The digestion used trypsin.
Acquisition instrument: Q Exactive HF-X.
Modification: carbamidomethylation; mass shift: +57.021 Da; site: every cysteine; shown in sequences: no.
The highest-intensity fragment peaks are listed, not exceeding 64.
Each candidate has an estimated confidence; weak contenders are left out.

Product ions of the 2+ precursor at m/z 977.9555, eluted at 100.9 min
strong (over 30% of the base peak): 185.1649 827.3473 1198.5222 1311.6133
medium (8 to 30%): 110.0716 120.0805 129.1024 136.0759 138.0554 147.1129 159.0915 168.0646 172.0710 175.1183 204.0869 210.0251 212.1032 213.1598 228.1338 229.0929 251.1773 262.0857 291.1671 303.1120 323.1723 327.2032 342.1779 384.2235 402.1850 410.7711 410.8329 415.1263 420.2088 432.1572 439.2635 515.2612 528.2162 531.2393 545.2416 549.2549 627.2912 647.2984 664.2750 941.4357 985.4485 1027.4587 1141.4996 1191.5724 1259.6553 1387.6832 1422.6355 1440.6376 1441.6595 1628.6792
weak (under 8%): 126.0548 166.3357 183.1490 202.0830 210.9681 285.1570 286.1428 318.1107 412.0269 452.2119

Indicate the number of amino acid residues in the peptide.
The peptide is 18 residues long.

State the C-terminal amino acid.
K, lysine.

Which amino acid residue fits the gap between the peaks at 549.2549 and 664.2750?
For a gap of 115.0201, the match is aspartate (D), with residue mass 115.0269.

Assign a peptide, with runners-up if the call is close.
  VLNGMEIGNSLYDEEGSK [very strong, 99%]

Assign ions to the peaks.
1198.52  y11
827.35  y7
185.16  a2
1311.61  y12
664.28  y6
1027.46  y9
1440.64  y13
432.16  internal NGME
213.16  b2
549.25  y5
303.11  internal NGM
129.10  y1-H2O
291.17  y3
420.21  y4
147.11  y1
1141.50  y10
136.08  immonium Y
172.07  internal NG
327.20  b3
384.22  b4
228.13  internal LN
531.24  y5-H2O
1422.64  y13-H2O
647.30  y12-H2O++
515.26  b5
318.11  internal GME
285.16  internal LNG
202.08  internal NS